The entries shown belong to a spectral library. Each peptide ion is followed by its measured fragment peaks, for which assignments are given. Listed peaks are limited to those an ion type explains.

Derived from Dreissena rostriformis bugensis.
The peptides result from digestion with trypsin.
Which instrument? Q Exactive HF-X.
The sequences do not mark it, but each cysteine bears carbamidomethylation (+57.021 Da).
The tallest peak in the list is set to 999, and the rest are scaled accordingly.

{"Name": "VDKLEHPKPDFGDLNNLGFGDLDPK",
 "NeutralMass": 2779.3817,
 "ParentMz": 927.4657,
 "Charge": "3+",
 "MZ": [110.071, 120.081, 129.102, 147.112, 226.156, 244.166, 410.223, 438.272, 456.282, 472.280, 585.321, 644.319, 694.382, 722.387, 739.862, 740.370, 791.380, 796.403, 848.417, 910.464, 947.516, 958.465, 961.491, 1075.524],
 "h": [78, 68, 323, 141, 184, 999, 69, 57, 64, 84, 85, 107, 95, 298, 65, 80, 77, 55, 367, 122, 55, 57, 70, 54],
 "ann": ["Imm-H", "Imm-F", "y1-H2O", "y1", "y2-H2O", "y2", "b7++", "b4-H2O", "b4", "y4", "b5", "y6", "a6", "b6", "b13++", "b13++ M+1", "y7", "b14++", "y8", "b16++", "b8", "b17-NH3++", "y9", "y10"]}
Confidence: very high, 99%

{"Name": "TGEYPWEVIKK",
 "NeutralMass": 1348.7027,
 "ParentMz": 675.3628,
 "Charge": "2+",
 "MZ": [102.055, 129.102, 131.081, 136.076, 147.113, 159.076, 275.207, 288.118, 388.291, 413.180, 450.271, 512.250, 616.404, 625.334, 802.487, 899.533, 1062.597],
 "h": [147, 444, 125, 285, 231, 644, 126, 999, 127, 311, 274, 500, 120, 214, 165, 972, 192],
 "ann": ["Imm-E", "y1-H2O", "a2", "Imm-Y", "y1", "b2", "y2", "b3", "y3", "PWE internal", "y7++", "PWEV internal", "y5", "PWEVI internal", "y6", "y7", "y8"]}
Confidence: high, 90%